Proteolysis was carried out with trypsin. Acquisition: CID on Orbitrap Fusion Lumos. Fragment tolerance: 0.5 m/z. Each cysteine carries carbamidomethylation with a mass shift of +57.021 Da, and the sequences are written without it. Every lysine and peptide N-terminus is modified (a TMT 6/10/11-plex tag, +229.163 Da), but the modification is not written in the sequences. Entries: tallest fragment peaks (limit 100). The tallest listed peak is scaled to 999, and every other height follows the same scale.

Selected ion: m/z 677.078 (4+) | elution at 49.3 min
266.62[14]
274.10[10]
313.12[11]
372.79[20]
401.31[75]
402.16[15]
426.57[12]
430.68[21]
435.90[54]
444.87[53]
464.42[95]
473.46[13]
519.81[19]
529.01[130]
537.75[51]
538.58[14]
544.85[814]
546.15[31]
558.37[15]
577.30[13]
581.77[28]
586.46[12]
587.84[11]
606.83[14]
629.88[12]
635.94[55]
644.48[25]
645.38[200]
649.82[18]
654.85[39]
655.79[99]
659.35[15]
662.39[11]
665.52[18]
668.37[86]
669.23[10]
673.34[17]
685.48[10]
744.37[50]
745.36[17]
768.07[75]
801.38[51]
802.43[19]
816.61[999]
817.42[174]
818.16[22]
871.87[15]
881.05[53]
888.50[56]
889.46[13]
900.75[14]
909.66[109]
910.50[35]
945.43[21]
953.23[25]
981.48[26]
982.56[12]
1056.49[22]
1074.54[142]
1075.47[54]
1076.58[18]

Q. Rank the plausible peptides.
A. GASLDAGSGEPPMDYHEDDKR
Chance of being right: 0.99

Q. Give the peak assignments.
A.
ion	m/z
b10-H2O^2	529.01
b10^2	537.75
y11^3	544.85
a5	645.38
y10^2	768.07
b7	801.38
b7 13C	802.43
y11^2	816.61
y12^2	881.05
b8	888.50
b8 13C	889.46
y13^2	909.66
b9	945.43
y15^2	981.48
b10-H2O	1056.49
b10 or y17^2	1074.54

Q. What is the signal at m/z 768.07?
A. For m/z 768.07, the assignment is y10^2: the last 10 residues (PMDYHEDDKR), charge 2+.